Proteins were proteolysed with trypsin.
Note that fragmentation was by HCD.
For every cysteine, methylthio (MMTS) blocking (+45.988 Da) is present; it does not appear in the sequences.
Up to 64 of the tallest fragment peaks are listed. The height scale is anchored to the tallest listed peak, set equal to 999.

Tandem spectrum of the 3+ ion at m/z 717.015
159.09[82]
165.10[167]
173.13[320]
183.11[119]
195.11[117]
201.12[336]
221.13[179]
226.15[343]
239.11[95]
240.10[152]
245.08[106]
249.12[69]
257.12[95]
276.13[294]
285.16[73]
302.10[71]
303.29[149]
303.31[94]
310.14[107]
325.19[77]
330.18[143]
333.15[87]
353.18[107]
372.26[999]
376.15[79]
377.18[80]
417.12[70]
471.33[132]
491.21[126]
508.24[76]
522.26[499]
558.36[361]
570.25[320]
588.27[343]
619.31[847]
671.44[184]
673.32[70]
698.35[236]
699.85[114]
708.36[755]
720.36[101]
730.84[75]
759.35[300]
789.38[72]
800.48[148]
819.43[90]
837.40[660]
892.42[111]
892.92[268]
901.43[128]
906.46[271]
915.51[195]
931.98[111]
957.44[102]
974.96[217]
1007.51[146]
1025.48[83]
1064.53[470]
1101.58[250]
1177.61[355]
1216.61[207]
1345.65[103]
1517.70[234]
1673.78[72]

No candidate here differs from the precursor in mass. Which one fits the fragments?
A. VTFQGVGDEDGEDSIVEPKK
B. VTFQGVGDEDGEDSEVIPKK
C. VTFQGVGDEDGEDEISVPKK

C, peptide VTFQGVGDEDGEDEISVPKK.

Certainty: 99%
Fragment matches:
ion	m/z
y3	372.26
y16++	837.40
y5	558.36
int. PK	226.15
b2	201.12
a2	173.13
y14++	759.35
int. FQ	276.13
y17-NH3++	892.92
y10	1101.58
y14	1517.70
y18++	974.96
y11	1216.61
y8	915.51
y6	671.44
int. TF-CO	221.13
y7	800.48
b3-H2O	330.18
y4	471.33
y17++	901.43
b2-H2O	183.11
y17-H2O++	892.42
int. DE	245.08
y12	1345.65
int. FQG	333.15
y19++	1025.48
int. TFQ	377.18
y13++	730.84
int. QGV	285.16
y16	1673.78
int. GDE	302.10
y12++	673.32
int. GDED	417.12
int. TF	249.12